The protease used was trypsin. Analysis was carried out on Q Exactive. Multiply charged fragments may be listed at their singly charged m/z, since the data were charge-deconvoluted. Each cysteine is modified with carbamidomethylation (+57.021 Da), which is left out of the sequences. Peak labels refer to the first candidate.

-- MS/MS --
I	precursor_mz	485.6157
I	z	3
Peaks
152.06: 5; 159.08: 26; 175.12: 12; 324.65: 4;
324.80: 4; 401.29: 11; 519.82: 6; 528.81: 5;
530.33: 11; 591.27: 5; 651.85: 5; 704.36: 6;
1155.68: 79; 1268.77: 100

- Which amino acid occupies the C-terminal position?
  R, that is, arginine.

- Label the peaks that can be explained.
  159.08 → a2
175.12 → y1
401.29 → y3
528.81 → y8(2+)
530.33 → y4
1155.68 → y9
1268.77 → y10

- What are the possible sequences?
  DAIVRQELELIR, probability 0.99

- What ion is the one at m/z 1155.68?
  The peak at m/z 1155.68 is y9: the last 9 residues (VRQELELIR), charge 1+.

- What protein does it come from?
  Histone-lysine N-methyltransferase (met-1, A4LBC2), residues 1317 to 1328.

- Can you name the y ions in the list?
  y1, y3, y4, y8, y9 and y10.

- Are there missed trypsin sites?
  1 in total, after R5.